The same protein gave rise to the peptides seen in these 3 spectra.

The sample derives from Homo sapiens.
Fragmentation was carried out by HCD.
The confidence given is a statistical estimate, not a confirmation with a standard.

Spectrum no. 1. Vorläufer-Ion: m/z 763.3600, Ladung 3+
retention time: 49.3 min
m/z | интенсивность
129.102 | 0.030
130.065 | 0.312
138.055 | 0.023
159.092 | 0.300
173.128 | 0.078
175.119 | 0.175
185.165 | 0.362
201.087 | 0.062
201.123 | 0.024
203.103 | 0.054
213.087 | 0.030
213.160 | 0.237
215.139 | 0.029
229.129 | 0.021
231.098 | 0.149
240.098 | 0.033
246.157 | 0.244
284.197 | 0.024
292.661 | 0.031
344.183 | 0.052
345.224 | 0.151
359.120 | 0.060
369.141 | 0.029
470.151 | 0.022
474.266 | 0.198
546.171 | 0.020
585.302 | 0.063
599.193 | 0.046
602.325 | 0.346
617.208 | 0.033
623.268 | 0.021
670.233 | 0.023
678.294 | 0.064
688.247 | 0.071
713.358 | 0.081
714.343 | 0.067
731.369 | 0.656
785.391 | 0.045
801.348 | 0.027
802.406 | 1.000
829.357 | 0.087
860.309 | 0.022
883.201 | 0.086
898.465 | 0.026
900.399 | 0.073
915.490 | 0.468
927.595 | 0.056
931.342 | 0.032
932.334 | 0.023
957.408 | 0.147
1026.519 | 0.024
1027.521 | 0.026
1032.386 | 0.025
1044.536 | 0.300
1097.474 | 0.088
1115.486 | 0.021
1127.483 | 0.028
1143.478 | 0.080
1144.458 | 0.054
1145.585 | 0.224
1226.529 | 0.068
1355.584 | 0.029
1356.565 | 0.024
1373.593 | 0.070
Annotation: imm W (159.092), y1 (175.119), a2 (185.165), EA internal (201.087), TE-CO internal (203.103), TE-H2O internal (213.087), b2 (213.160), y2-NH3 (229.129), TE internal (231.098), y2 (246.157), b3 (284.197), y5-H2O(2+) (292.661), TEL internal (344.183), y3 (345.224), AGDD internal (359.120), y4 (474.266), y5-NH3 (585.302), y5 (602.325), y6-H2O (713.358), y6-NH3 (714.343), y6 (731.369), y7 (802.406), b8 (829.357), y8-NH3 (898.465), b9 (900.399), y8 (915.490), b10 (957.408), y9-H2O (1026.519), y9-H2O+i (1027.521), y9 (1044.536), y10 (1145.585), b12-H2O (1226.529), b13-H2O (1355.584), b13 (1373.593)
Rank 1: LVAGDDEEAGWTELAEQEVAR (prob. 99%)

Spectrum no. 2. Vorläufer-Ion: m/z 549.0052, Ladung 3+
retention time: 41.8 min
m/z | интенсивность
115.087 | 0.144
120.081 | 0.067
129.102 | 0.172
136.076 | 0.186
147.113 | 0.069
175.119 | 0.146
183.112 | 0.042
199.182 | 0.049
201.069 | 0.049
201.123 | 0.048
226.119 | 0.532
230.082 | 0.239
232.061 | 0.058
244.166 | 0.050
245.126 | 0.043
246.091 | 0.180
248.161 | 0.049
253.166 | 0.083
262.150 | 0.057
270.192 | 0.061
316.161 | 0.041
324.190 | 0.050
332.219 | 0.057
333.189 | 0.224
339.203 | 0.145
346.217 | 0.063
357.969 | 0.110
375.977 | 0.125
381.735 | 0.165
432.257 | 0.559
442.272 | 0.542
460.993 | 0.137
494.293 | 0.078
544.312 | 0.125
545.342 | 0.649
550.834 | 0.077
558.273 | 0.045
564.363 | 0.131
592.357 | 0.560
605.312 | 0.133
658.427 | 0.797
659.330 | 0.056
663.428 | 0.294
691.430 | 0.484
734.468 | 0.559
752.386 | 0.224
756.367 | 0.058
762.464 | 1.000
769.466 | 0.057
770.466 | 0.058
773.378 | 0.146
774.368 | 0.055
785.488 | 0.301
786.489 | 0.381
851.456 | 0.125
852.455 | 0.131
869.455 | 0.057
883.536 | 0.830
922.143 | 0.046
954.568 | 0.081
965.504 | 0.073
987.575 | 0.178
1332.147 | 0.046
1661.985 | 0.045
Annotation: y1 (175.119), PQ internal (226.119), y2-NH3 (245.126), b2-NH3 (253.166), y2 (262.150), b2 (270.192), y3-NH3 (316.161), y3 (333.189), PQL internal (339.203), b7(2+) (346.217), b8(2+) (381.735), y4 (432.257), y8(2+) (442.272), b10(2+) (494.293), y5 (545.342), b11(2+) (550.834), a6 (564.363), b6 (592.357), y6 (658.427), a7 (663.428), b7 (691.430), a8 (734.468), b8 (762.464), y7-NH3 (769.466), y7 (786.489), y8 (883.536), y9 (954.568), b10 (987.575)
Rank 1: LRPPGAVAPQLLVASR (prob. 99%)

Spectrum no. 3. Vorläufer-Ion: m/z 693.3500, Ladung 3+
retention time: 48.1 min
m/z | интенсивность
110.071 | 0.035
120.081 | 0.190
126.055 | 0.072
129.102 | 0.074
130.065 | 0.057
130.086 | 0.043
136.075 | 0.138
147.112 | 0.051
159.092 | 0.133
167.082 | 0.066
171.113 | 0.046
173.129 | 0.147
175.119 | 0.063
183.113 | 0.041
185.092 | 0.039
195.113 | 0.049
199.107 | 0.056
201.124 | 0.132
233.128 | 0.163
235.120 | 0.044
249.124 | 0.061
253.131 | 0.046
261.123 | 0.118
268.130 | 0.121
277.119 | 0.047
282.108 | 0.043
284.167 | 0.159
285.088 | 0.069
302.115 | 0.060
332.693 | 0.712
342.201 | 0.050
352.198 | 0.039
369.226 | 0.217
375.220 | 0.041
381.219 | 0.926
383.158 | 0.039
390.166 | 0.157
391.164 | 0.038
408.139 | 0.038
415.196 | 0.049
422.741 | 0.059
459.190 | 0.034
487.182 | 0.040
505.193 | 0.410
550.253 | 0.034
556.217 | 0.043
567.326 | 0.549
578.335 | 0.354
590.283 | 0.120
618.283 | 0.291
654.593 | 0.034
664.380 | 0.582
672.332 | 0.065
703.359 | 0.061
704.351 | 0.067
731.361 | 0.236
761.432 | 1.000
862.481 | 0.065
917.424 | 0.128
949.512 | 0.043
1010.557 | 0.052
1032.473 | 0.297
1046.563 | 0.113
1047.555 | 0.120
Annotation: imm Y (136.075), imm W (159.092), PS-H2O internal (167.082), TP-CO internal (171.113), y1 (175.119), PS internal (185.092), PP internal (195.113), TP internal (199.107), a2 (233.128), b2 (261.123), y5(2+) (284.167), WD internal (302.115), y6(2+) (332.693), DIL internal (342.201), y3-NH3 (352.198), y3 (369.226), y7(2+) (381.219), b3 (390.166), YED internal (408.139), LWD internal (415.196), y8-H2O(2+) (422.741), b4-H2O (487.182), b4 (505.193), y5 (567.326), a5 (590.283), b5 (618.283), y6 (664.380), b6 (731.361), y7 (761.432), y8 (862.481), y9 (949.512), b8 (1032.473), y10 (1046.563)
Rank 1: PYEDILWDPSTPPPTPPR (prob. 99%)

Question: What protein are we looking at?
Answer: BLOC-2 complex member HPS6 (HPS6, Q86YV9).

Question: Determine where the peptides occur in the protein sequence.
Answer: LRPPGAVAPQLLVASR (46-61), LVAGDDEEAGWTELAEQEVAR (472-492), PYEDILWDPSTPPPTPPR (756-773).

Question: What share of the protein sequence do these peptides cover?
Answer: The protein has 775 residues and they cover 55 of them (7%).